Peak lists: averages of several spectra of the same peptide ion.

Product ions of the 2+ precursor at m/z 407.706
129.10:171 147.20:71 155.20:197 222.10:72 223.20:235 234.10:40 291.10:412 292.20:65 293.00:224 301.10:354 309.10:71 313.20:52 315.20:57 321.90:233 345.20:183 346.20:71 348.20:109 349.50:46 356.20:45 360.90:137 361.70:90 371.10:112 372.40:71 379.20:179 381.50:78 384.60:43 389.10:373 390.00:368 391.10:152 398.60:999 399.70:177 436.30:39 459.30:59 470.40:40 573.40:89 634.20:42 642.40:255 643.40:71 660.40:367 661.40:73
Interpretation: GPSNNPTK (prob. 99%)
Elemental formula: C33H55N11O13
Theoretical neutral mass: 813.3981 Da
Cleavages seen: 6 of 7
Species: Schizosaccharomyces pombe
Explained peaks:
ion	m/z
precursor-H2O++	398.60
y6+	660.40
y6-H2O+	642.40
y6-H2O++	321.90
b2+	155.20
y3+	345.20
y7++	379.20
y1-H2O+	129.10
y5+	573.40
y6+ 13C	661.40
y1+	147.20
y4+	459.30
b4+	356.20
b5+	470.40

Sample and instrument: The sample was taken from Schizosaccharomyces pombe. Fragmentation technique: CID. Fragment masses are of low resolution, good to about 0.5 m/z.